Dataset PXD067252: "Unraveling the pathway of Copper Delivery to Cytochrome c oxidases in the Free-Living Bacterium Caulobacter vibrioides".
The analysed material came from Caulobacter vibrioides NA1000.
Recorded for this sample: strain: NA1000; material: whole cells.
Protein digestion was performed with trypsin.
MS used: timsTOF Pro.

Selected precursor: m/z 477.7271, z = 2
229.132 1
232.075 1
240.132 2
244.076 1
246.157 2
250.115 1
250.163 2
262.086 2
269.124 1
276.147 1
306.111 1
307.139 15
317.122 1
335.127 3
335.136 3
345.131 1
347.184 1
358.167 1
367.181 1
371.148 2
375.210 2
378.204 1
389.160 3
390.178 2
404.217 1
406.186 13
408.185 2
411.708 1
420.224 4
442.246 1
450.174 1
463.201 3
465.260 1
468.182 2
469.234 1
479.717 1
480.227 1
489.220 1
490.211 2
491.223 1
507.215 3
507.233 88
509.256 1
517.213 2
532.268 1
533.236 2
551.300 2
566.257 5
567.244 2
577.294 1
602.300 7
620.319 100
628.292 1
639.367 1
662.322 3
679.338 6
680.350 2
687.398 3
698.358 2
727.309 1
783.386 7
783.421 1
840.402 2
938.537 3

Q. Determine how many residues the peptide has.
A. The peptide is 9 residues long.

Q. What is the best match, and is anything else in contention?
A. GGGYITC[Carbamidomethyl]AR
Confidence: 0.99
Close rivals: none in contention

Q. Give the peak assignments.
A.
  229.13 y2-NH3
  232.08 int C[Carbamidomethyl]A
  244.08 int TC[Carbamidomethyl]-H2O
  246.16 y2
  262.09 int TC[Carbamidomethyl]
  307.14 a4
  317.12 b4-H2O
  335.14 b4
  378.20 int YIT
  389.16 y3-NH3
  406.19 y3
  489.22 y4-H2O
  490.21 y4-NH3
  507.23 y4
  602.30 y5-H2O
  620.32 y5
  783.39 y6
  840.40 y7